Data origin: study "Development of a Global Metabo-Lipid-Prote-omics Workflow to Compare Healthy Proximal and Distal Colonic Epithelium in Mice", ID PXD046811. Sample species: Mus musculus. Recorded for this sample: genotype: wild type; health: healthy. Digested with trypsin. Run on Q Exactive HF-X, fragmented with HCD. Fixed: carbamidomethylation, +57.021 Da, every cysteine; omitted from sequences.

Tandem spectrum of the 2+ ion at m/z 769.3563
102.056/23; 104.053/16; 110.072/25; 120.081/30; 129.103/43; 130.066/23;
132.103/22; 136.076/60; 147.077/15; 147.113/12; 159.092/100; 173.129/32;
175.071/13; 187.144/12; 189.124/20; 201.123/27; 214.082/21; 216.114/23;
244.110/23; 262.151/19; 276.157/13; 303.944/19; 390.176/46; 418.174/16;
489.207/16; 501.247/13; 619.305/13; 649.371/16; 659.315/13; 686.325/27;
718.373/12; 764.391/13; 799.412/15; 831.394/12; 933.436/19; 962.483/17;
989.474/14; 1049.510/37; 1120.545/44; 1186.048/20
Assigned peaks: [(110.07, "immonium H"), (132.10, "y1+"), (136.08, "immonium Y"), (147.08, "a2+"), (159.09, "immonium W"), (175.07, "b2+"), (189.12, "y2+"), (214.08, "b3-H2O+"), (216.11, "GW-CO internal"), (244.11, "GW internal"), (276.16, "y3+"), (390.18, "a4+"), (418.17, "b4+"), (489.21, "b5+"), (501.25, "SYLH internal"), (686.33, "y6+"), (799.41, "y7+"), (962.48, "y8+"), (1049.51, "y9+"), (1120.55, "y10+")]
Leading candidate: SSGWASYLHSWSGL (almost certain)
Formula: C71H96N18O21 | Monoisotopic mass: 1536.6997 Da | Error: -1.1 ppm | From protein: GRIP and coiled-coil domain-containing protein 2 (Gcc2, Q8CHG3) | Residues whose order the peaks leave open: G3-W4, H9-W11